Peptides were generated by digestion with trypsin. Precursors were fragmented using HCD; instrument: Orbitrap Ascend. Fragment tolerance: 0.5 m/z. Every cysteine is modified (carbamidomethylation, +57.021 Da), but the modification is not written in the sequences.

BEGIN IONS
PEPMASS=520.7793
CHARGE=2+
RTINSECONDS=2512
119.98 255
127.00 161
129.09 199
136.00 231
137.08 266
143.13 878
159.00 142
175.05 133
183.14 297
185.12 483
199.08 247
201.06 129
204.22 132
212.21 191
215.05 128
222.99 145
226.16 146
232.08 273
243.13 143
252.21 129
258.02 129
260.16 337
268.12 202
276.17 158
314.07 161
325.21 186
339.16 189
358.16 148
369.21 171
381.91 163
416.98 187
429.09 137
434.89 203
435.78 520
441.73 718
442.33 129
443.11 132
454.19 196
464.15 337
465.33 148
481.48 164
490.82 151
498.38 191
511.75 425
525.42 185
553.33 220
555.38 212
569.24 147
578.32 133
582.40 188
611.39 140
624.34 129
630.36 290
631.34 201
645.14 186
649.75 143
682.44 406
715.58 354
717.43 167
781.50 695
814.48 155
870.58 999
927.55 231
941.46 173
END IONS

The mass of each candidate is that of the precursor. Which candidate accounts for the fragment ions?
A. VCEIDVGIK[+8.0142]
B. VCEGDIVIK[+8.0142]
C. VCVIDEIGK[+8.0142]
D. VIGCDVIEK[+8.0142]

C, namely VCVIDEIGK[+8.0142].

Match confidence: secure
Fragment annotation: 137.08 -> y1-H2O, 212.21 -> y2, 232.08 -> a2, 260.16 -> b2, 325.21 -> y3, 454.19 -> y4 or b4-H2O, 511.75 -> p-H2O 2+, 569.24 -> y5 or b5-H2O, 682.44 -> y6, 781.50 -> y7, 941.46 -> y8